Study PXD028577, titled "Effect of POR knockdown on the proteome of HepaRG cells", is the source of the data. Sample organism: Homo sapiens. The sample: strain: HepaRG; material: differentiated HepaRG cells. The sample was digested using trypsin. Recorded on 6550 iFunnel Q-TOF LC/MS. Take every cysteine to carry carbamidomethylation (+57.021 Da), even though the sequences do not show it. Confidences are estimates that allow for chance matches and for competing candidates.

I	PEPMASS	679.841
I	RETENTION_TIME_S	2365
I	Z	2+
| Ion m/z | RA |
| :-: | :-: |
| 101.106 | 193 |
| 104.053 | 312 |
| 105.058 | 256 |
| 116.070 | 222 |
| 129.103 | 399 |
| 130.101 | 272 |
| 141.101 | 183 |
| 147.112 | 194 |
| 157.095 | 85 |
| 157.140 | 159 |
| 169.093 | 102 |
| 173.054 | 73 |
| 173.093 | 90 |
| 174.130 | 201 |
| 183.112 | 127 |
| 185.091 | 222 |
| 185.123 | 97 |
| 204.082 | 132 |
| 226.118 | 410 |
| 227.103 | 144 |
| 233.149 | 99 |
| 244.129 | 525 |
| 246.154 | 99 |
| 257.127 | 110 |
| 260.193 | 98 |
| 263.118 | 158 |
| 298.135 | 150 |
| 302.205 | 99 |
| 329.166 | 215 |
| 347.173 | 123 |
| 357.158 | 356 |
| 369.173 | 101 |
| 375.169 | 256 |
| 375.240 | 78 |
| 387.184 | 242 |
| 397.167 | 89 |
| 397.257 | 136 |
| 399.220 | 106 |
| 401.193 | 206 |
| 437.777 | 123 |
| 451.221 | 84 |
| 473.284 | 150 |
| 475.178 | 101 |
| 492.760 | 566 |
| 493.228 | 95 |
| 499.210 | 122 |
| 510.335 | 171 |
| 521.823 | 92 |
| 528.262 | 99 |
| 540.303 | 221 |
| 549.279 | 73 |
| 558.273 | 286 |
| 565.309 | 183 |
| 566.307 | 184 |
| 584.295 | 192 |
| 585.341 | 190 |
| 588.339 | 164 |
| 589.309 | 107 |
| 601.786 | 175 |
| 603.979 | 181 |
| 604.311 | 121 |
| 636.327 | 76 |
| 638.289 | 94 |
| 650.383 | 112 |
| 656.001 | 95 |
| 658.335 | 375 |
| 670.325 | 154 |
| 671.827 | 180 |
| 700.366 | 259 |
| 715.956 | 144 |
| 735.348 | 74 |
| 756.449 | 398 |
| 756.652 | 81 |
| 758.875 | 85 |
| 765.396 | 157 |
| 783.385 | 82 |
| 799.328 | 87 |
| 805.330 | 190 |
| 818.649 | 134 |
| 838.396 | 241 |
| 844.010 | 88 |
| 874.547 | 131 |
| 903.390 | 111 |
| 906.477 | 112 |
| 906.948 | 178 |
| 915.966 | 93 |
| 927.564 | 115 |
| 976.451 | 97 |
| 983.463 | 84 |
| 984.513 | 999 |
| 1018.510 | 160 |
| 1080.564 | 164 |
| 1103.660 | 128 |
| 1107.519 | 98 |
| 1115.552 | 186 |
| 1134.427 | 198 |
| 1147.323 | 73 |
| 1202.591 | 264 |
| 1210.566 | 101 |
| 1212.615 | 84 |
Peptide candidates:
- [+43.0058]-ISMPDFDLHLK	90%
Chemical formula: C61H95N15O18S
Matched intensity: 34%
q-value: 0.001
Ion assignments: [(101.106, "imm K"), (104.053, "imm M"), (129.103, "a1"), (147.112, "y1"), (157.095, "b1"), (226.118, "b2-H2O"), (244.129, "b2"), (260.193, "y2"), (347.173, "a3"), (357.158, "b3-H2O"), (375.169, "b3"), (397.257, "y3"), (475.178, "int. PDFD"), (492.760, "y8^2"), (510.335, "y4"), (549.279, "y9-H2O^2"), (558.273, "y9^2"), (601.786, "y10^2"), (984.513, "y8"), (1115.552, "y9"), (1202.591, "y10")]